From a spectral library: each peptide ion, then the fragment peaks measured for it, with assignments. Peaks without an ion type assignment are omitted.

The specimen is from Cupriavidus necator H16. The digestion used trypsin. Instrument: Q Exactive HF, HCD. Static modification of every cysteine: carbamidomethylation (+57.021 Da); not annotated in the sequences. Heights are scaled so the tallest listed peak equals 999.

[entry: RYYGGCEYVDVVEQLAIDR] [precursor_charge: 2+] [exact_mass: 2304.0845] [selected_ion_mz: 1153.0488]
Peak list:
175.119  904 y1
273.119  54 y2-NH3
290.146  42 y2
386.203  40 y3-NH3
457.240  40 y4-NH3
474.266  53 y4
587.352  33 y5
681.791  53 b11^2+
715.410  216 y6
731.327  43 b12^2+
795.848  33 b13^2+
844.451  42 y7
859.880  36 b14^2+
886.351  153 b7
943.524  50 y8
1042.589  721 y9
1144.044  129 parent-H2O^2+
1144.537  999 parent-NH3^2+
1148.482  62 b9
1157.614  58 y10
1246.493  63 b10-NH3
1256.681  34 y11
1263.510  739 b10
1362.566  68 b11
1419.749  119 y12
1461.639  61 b12
1462.651  63 b12 13C
1590.696  167 b13
1718.738  43 b14
1831.829  36 b15
1902.873  33 b16
2113.940  42 b18-NH3
2130.982  440 b18
2148.985  74 y18
$$$$
Confidence: 99%

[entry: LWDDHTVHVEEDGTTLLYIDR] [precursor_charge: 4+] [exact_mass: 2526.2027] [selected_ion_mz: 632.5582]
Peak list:
175.119  253 y1
272.176  54 a2
273.119  50 y2-NH3
283.650  55 y4^2+
290.146  89 y2
403.230  337 y3
566.293  999 y4
616.789  50 b10^2+
679.377  614 y5
681.311  64 b11^2+
738.822  135 b12^2+
767.334  158 b13^2+
792.461  105 y6
808.853  264 b14-H2O^2+
817.857  78 b14^2+
859.376  370 b15-H2O^2+
868.384  105 b15^2+
1004.458  60 b8
1103.527  77 b9
$$$$
Confidence: 99%

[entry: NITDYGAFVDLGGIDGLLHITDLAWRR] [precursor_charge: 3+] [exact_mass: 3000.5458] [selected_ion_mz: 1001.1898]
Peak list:
217.082  65 int. TD
228.134  681 b2
312.155  68 b3-NH3
329.181  159 b3
426.198  79 b4-H2O
444.208  215 b4
579.277  71 a5
584.322  63 y9^2+
607.272  74 b5
701.419  401 y5
718.304  65 b7-NH3
725.917  701 y12^2+
735.330  118 b7
868.484  106 y15^2+
882.397  58 b8
896.993  355 y16^2+
953.536  731 y17^2+
1011.049  616 y18^2+
1060.584  505 y19^2+
1125.612  67 y20-NH3^2+
1134.118  709 y20^2+
1169.636  340 y21^2+
1189.641  98 y22-NH3^2+
1198.147  999 y22^2+
1279.680  557 y23^2+
1328.684  62 y24-NH3^2+
1337.193  414 y24^2+
1378.712  66 y25-H2O^2+
1379.211  147 y25-NH3^2+
1387.716  925 y25^2+
1450.829  226 y12
$$$$
Confidence: 99%